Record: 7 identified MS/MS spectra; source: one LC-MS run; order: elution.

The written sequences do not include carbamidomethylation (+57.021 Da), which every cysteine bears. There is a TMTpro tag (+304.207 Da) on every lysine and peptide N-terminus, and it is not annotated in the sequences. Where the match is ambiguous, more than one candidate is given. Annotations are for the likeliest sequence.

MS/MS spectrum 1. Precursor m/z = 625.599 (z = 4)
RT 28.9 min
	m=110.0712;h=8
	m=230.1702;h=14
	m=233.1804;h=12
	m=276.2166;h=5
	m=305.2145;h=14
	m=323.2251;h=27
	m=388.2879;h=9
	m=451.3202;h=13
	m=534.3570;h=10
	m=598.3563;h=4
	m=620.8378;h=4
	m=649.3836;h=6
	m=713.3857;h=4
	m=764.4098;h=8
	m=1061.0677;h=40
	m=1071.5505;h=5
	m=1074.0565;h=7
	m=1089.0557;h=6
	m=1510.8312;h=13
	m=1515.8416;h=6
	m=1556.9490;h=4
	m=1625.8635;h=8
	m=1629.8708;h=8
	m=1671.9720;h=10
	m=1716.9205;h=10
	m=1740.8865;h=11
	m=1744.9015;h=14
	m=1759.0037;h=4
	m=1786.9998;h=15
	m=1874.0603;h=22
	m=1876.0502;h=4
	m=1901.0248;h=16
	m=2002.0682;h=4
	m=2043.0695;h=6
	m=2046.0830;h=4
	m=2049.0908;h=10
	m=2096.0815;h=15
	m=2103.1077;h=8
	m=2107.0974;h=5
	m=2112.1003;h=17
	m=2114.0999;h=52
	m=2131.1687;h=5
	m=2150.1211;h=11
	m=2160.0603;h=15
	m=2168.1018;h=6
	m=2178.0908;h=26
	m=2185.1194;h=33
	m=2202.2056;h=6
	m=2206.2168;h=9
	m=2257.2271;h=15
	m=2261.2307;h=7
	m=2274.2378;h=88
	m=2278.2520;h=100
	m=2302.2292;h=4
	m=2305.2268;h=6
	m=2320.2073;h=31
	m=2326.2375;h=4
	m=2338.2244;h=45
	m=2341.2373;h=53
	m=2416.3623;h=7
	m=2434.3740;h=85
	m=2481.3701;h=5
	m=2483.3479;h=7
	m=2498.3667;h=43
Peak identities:
- y1, 451.32
- y2, 598.36
- y3, 713.39
- b5, 1556.95
- b6, 1671.97
- b7, 1787.00
- b9, 2049.09
- y2-CH4SO, 534.36
- y3-CH4SO, 649.38
- y4-CH4SO, 764.41
- a7, 1759.00
- cleaved tag, 305.21
Peptide: KKEEEDDDM(ox)K, very likely
Molecular formula: C82[13C]28H183N17[15N]8O36S | Theoretical neutral mass: 2498.3680 Da | Cleavages seen: 5 of 9 | Order not shown by the fragments: K1-E5

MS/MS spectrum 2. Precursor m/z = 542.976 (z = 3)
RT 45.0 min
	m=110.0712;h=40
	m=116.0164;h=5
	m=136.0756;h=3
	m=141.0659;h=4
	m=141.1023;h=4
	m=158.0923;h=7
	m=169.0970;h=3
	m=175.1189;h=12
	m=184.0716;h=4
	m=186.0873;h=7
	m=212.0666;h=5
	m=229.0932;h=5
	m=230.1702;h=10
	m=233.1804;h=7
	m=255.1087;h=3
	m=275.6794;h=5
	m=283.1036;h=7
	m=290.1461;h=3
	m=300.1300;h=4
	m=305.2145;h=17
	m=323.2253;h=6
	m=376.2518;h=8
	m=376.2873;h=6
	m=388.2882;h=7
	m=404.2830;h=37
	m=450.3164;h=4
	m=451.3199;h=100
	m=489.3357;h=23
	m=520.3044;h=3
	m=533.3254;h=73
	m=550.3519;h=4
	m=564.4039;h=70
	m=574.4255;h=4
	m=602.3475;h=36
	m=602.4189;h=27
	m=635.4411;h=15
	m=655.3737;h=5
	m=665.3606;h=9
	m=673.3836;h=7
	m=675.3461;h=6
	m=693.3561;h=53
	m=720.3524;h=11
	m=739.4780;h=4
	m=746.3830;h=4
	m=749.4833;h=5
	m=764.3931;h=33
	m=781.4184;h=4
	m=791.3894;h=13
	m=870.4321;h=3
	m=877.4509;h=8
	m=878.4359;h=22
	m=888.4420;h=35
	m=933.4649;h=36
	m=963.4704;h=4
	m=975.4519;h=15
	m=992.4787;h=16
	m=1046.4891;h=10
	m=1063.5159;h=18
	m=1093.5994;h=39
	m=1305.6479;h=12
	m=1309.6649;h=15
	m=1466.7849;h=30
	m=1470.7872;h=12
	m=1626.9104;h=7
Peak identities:
- y1, 451.32
- y2, 564.40
- y3, 635.44
- y4, 749.48
- b1, 404.28
- b2, 533.33
- b3, 693.36
- b4, 764.39
- b5, 878.44
- b6, 992.48
- b7, 1063.52
- b3-H2O, 675.35
- b4-H2O, 746.38
- b6-NH3, 975.45
- b7-NH3, 1046.49
- a1, 376.29
- a3, 665.36
- precursor, 1626.91
- internal-AN-CO, 158.09
- internal-AN, 186.09
- internal-NN, 229.09
- internal-ANN, 300.13
- cleaved tag, 305.21
Peptide: VECANNALK, near certain
Molecular formula: C57[13C]14H121N15[15N]4O21S | Theoretical neutral mass: 1625.9056 Da | Cleavages seen: 8 of 8 | Protein match: Sorting nexin 7 (Snx7, F7EXP7) | Protein positions: 494-502 | Order not shown by the fragments: none

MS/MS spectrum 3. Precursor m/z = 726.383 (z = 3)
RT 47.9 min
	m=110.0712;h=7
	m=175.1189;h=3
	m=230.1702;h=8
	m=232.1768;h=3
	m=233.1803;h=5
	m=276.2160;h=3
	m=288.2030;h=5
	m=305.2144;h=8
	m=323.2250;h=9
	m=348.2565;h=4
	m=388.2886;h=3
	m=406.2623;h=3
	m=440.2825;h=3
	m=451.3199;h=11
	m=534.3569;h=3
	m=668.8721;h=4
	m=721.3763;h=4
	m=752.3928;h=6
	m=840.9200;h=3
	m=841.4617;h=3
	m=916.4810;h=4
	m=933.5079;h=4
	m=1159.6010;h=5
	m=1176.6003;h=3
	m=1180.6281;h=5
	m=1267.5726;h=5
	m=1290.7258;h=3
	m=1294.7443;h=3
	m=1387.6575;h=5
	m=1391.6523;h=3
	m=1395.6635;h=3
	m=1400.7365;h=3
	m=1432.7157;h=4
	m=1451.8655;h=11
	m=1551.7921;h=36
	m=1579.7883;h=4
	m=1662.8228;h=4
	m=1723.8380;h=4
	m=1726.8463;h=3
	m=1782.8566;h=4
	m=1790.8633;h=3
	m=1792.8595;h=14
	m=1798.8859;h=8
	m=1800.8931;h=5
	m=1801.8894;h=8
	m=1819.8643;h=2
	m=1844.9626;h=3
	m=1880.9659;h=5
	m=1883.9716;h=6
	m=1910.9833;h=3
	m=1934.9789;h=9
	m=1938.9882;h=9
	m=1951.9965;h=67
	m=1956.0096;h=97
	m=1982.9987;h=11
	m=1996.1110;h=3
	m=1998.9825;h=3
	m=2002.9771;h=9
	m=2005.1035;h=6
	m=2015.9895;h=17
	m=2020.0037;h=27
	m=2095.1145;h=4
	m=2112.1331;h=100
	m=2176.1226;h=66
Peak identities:
- y1, 451.32
- y8, 1400.74
- b1, 406.26
- b5, 933.51
- b7, 1159.60
- b9, 1432.72
- b10, 1579.79
- y2-CH4SO, 534.36
- y4-CH4SO, 841.46
- b5-NH3, 916.48
- b11-CH4SO, 1662.82
- a10, 1551.79
- cleaved tag, 305.21
Peptide: TQQDRPEICFM(ox)K, very likely
Molecular formula: C81[13C]14H155N21[15N]4O28S2 | Theoretical neutral mass: 2176.1266 Da | Cleavages seen: 7 of 11 | Protein match: Calcium-transporting ATPase type 2C member 1 (Atp2c1, Q64566) | Protein positions: 469-480 | Order not shown by the fragments: Q2-D4, P6-E7, I8-C9

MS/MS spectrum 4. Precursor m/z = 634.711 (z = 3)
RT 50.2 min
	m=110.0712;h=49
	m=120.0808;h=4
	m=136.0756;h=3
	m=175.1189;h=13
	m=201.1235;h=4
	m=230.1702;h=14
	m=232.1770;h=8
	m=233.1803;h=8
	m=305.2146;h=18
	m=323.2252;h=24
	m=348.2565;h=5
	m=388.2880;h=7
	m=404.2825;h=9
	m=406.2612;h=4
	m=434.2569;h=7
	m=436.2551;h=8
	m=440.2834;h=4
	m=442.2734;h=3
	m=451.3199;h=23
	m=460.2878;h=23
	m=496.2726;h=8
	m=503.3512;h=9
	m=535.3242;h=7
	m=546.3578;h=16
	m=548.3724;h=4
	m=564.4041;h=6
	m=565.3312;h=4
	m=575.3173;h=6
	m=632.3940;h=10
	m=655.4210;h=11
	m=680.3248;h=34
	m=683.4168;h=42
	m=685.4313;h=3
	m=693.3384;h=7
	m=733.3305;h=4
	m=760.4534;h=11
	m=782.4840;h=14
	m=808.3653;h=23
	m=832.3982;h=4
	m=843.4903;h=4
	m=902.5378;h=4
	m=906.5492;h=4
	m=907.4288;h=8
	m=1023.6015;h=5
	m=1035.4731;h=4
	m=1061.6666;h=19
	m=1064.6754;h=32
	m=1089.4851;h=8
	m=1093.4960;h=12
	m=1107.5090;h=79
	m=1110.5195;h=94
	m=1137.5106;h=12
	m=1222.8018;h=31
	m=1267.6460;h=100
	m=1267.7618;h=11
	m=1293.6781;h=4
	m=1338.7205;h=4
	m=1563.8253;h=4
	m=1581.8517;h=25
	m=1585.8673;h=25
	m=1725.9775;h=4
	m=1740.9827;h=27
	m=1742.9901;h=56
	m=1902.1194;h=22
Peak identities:
- y1, 451.32
- y2, 564.40
- y5, 1222.80
- b1, 434.26
- b3, 680.32
- b6, 1338.72
- a1, 406.26
- precursor, 1902.12
- cleaved tag, 305.21
Peptide: EMDPEKLK, very likely
Molecular formula: C66[13C]21H147N13[15N]6O24S | Theoretical neutral mass: 1901.1114 Da | Cleavages seen: 4 of 7 | Protein match: Auxilin (Dnajc6, A0A8I6AMT9) | Protein positions: 869-876 | Order not shown by the fragments: M2-D3, P4-K6

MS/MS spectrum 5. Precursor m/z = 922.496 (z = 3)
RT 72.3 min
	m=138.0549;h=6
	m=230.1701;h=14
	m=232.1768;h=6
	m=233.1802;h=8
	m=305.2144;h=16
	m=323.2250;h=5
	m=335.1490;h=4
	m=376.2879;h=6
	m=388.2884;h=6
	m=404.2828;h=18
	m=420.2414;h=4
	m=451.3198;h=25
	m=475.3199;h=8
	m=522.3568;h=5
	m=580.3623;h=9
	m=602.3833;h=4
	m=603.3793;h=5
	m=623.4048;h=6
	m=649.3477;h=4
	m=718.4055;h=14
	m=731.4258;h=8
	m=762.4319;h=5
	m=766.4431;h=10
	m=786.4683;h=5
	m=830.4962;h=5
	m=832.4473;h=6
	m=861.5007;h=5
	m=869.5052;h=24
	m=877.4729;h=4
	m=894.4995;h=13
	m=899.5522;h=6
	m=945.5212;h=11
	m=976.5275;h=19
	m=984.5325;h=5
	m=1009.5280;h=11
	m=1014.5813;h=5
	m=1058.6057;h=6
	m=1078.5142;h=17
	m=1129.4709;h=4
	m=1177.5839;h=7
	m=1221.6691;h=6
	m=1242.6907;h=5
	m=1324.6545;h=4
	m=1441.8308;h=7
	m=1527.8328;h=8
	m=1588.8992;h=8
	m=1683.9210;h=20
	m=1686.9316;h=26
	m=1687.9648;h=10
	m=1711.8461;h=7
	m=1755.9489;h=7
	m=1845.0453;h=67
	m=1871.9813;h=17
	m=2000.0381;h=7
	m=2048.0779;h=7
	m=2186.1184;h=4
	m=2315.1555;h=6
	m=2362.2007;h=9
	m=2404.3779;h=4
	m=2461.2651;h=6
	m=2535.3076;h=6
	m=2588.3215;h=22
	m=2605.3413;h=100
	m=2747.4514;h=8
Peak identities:
- y1, 451.32
- y2, 580.36
- y3, 766.44
- y4, 894.50
- y5, 1009.53
- y6, 1441.83
- y7, 1588.90
- y8, 1687.96
- y11, 2048.08
- y14, 2362.20
- b1, 404.28
- b2, 475.32
- b3, 603.38
- b4, 718.41
- b5, 832.45
- b7, 1078.51
- b8, 1177.58
- b9, 1324.65
- b11, 1871.98
- b12, 2000.04
- b13, 2186.12
- b14, 2315.16
- y4-NH3, 877.47
- a1, 376.29
- cleaved tag, 305.21
Peptide: VAQDNMDVFKDQWEK, near certain
Molecular formula: C105[13C]21H196N24[15N]6O36S | Theoretical neutral mass: 2764.4676 Da | Cleavages seen: 13 of 14 | Protein match: Catenin alpha-2 (Ctnna2, A0ABK0LFY4) | Protein positions: 490-504 | Order not shown by the fragments: M6-D7

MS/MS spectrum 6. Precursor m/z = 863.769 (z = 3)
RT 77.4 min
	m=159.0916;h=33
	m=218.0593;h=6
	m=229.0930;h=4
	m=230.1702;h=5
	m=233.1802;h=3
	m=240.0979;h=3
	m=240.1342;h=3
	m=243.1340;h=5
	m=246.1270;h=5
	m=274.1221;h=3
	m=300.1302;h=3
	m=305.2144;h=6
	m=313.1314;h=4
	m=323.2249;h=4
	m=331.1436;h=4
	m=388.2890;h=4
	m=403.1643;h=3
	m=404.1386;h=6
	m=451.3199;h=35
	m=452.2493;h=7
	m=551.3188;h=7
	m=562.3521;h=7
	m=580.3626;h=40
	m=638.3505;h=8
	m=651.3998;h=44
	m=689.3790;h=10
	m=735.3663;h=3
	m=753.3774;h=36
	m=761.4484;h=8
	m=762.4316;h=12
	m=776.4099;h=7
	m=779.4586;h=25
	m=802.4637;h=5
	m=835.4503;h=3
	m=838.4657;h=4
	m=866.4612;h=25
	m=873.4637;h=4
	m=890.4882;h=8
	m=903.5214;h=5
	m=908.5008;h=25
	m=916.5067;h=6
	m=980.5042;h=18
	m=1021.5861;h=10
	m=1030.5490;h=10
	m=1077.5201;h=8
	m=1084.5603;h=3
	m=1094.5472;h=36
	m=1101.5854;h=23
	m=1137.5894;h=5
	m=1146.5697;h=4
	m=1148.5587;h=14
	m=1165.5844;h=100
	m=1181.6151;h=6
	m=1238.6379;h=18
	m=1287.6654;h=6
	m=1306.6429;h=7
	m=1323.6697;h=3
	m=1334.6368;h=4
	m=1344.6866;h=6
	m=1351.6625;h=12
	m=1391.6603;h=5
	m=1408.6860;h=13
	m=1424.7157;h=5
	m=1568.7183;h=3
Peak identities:
- y1, 451.32
- y2, 580.36
- y3, 651.40
- y4, 779.46
- y5, 908.50
- y6, 1021.59
- y7, 1181.62
- y8, 1238.64
- y9, 1424.72
- b1, 452.25
- b2, 551.32
- b3, 638.35
- b4, 753.38
- b5, 866.46
- b6, 980.50
- b7, 1094.55
- b8, 1165.58
- b9, 1351.66
- b10, 1408.69
- b11, 1568.72
- y2-H2O, 562.35
- y4-H2O, 761.45
- y4-NH3, 762.43
- y5-H2O, 890.49
- b4-CH4SO, 689.38
- b4-H2O, 735.37
- b5-CH4SO, 802.46
- b6-CH4SO, 916.51
- b7-CH4SO, 1030.55
- b7-NH3, 1077.52
- b8-CH4SO, 1101.59
- b8-NH3, 1148.56
- b9-CH4SO, 1287.67
- b9-NH3, 1334.64
- b10-CH4SO, 1344.69
- b10-NH3, 1391.66
- a5, 838.47
- a8, 1137.59
- a9, 1323.67
- internal-GC, 218.06
- internal-NN, 229.09
- internal-LE, 243.13
- internal-CL-CO, 246.13
- internal-CL, 274.12
- internal-NNA, 300.13
- internal-GCL, 331.14
- internal-CLE, 403.16
- internal-WGC, 404.14
- imm. W, 159.09
- cleaved tag, 305.21
Peptide: M(ox)VSDINNAWGCLEQAEK, near certain
Molecular formula: C98[13C]14H179N25[15N]4O36S2 | Theoretical neutral mass: 2588.2860 Da | Cleavages seen: 16 of 16 | Order not shown by the fragments: none

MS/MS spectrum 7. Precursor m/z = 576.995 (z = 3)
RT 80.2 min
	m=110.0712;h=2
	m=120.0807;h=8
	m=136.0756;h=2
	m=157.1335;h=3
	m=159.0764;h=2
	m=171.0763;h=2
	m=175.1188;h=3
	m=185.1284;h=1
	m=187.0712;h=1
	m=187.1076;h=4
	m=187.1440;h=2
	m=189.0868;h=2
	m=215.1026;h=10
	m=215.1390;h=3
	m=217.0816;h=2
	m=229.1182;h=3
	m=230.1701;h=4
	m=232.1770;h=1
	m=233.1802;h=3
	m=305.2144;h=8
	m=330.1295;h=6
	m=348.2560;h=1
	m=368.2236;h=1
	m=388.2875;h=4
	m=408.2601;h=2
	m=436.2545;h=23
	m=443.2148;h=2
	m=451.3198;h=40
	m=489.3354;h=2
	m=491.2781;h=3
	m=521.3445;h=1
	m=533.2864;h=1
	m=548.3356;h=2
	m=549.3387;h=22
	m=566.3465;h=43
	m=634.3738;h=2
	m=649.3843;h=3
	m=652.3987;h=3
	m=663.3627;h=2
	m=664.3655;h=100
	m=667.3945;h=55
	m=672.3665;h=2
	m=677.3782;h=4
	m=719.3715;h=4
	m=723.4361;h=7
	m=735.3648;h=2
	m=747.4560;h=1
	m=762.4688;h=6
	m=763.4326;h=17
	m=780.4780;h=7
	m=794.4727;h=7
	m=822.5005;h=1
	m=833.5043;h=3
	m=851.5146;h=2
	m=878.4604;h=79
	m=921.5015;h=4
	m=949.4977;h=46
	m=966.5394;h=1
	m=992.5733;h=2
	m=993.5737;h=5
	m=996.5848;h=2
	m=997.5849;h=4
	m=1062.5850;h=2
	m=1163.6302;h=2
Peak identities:
- y1, 451.32
- y2, 566.35
- y3, 667.39
- y4, 780.48
- y5, 851.51
- y6, 966.54
- b1, 436.25
- b2, 549.34
- b3, 664.37
- b4, 763.43
- b5, 878.46
- b6, 949.50
- b7, 1062.59
- b8, 1163.63
- y2-H2O, 548.34
- y3-H2O, 649.38
- y4-H2O, 762.47
- y5-H2O, 833.50
- a1, 408.26
- a2, 521.34
- a6, 921.50
- internal-AL-CO, 157.13
- internal-DA-CO, 159.08
- internal-AL, 185.13
- internal-DA, 187.07
- internal-DV-CO, 187.11
- internal-LT-CO, 187.14
- internal-TD-CO, 189.09
- internal-DV, 215.10
- internal-LT, 215.14
- internal-TD, 217.08
- internal-ID, 229.12
- internal-DVD, 330.13
- internal-IDVD, 443.21
- cleaved tag, 305.21
Peptide: MIDVDALTDK, near certain
Molecular formula: C63[13C]14H131N13[15N]4O24S | Theoretical neutral mass: 1727.9625 Da | Cleavages seen: 9 of 9 | Protein match: Xaa-Pro aminopeptidase 1 (Xpnpep1, O54975) | Protein positions: 571-580 | Order not shown by the fragments: none

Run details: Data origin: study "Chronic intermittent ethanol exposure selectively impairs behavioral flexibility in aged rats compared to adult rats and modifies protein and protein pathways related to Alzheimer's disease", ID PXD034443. The material is from Rattus norvegicus. Recorded for this sample: material: hippocampus; time: aged (70 weeks old at start); tmt mix: ethanol gavage and water gavage rats; fraction: 2. Protease: trypsin. Instrument | Q Exactive HF.